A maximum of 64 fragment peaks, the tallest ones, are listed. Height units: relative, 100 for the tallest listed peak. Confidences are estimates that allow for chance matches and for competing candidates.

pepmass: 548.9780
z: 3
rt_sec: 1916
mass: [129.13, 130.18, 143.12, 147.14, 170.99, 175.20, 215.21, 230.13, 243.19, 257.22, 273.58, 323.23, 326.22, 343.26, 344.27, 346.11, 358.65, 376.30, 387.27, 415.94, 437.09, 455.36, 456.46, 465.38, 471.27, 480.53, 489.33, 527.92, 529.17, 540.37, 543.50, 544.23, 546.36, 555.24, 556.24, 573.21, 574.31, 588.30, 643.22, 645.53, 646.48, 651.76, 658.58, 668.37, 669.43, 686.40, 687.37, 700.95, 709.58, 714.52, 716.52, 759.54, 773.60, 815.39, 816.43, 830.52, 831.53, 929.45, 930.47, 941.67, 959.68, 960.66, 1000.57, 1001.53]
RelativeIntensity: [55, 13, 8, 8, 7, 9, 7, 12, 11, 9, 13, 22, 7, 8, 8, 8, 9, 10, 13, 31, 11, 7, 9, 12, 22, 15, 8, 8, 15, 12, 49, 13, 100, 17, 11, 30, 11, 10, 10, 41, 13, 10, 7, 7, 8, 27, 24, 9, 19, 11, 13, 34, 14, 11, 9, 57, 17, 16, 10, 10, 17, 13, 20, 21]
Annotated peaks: {"147.14": "y1", "376.30": "y3", "489.33": "y4", "546.36": "y5", "645.53": "y6", "323.23": "y6(2+)", "716.52": "y7", "773.60": "y8", "387.27": "y8(2+)", "830.52": "y9", "415.94": "y9(2+)", "959.68": "y10", "480.53": "y10(2+)", "651.76": "y13(2+)", "709.58": "y14(2+)", "343.26": "b3", "573.21": "b5", "686.40": "b6", "815.39": "b7", "437.09": "b8(2+)", "929.45": "b9", "465.38": "b9(2+)", "1000.57": "b10", "129.13": "y1-H2O", "257.22": "y2-H2O", "527.92": "y11-H2O(2+)", "326.22": "b3-NH3", "455.36": "b4-NH3", "555.24": "b5-H2O", "668.37": "b6-H2O", "669.43": "b6-NH3", "456.46": "b9-H2O(2+)", "471.27": "y4-H2O or y10-H2O(2+)", "574.31": "b5+i", "646.48": "y6+i", "831.53": "y9+i", "930.47": "b9+i", "960.66": "y10+i"}
Putative IDs:
1. KVDETLEGGAVGLTKK (prob. 0.99)
Molecular formula: C71H125N19O25; Theoretical neutral mass: 1643.9094 Da; Share of listed intensity explained: 67%; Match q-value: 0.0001; Protein's organism: Methylorubrum extorquens; Precursor neutral mass: 1643.912 Da

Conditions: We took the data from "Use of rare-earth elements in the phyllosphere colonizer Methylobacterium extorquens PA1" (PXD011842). The sample under study is from Methylorubrum extorquens PA1. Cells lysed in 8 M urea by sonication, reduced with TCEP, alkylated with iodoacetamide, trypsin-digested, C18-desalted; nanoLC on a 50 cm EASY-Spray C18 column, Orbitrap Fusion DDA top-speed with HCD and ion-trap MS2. The sample: strain: PA1; material: bacterial cells; setting: in planta (Arabidopsis thaliana phyllosphere). enzyme=trypsin. The measurements used Orbitrap Fusion as the mass spectrometer and HCD for fragmentation. MS2 resolution: low (0.5 m/z tolerance).